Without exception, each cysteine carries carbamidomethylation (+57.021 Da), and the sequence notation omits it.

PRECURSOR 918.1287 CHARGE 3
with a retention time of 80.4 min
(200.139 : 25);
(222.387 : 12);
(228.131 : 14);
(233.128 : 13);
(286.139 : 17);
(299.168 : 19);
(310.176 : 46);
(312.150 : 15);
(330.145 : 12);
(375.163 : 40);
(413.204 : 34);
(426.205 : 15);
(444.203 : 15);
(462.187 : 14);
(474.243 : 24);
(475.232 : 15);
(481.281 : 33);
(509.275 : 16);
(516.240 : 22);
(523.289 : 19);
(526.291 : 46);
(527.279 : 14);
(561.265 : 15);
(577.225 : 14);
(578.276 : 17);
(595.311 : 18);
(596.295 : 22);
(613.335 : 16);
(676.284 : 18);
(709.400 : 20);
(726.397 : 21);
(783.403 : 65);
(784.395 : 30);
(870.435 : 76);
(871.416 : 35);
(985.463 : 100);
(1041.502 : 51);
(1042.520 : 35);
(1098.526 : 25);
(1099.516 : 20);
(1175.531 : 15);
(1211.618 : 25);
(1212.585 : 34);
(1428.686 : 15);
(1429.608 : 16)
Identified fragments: 286.14 is int. DVA, 299.17 is b3, 310.18 is y2, 375.16 is int. PYN, 413.20 is int. IDSP, 509.28 is b5-NH3, 523.29 is y4, 526.29 is b5, 595.31 is b6-H2O, 596.30 is b6-NH3, 613.34 is b6, 709.40 is b7-NH3, 783.40 is y6, 870.44 is y7, 985.46 is y8, 1041.50 is b10, 1098.53 is y9, 1211.62 is b12, 1212.59 is y10, 1428.69 is y12
Likeliest peptide: LGQNISLAEDVAIDTNIDSPYNVYK
ID confidence: 0.99
Mass error: +1.4 ppm
From protein: Endolytic murein transglycosylase (mltG, Q8CYJ8)
Residues: 465-489
Taxon: Streptococcus pneumoniae
Neutral mass: 2751.364 Da
Stretches of unproven order: L1-Q3, N4-I5, L7-D10, V11-A12, D14-T15, P20-Y21, N22-V23, Y24-K25

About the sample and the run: Species sampled: Streptococcus pneumoniae TIGR4. Sample conditions: strain: TIGR4; material: purified 70S ribosome; genotype: wild type; extract: in-gel trypsin digest, three gel slices. Proteolysis: trypsin. The experiment used Q Exactive HF as its mass spectrometer.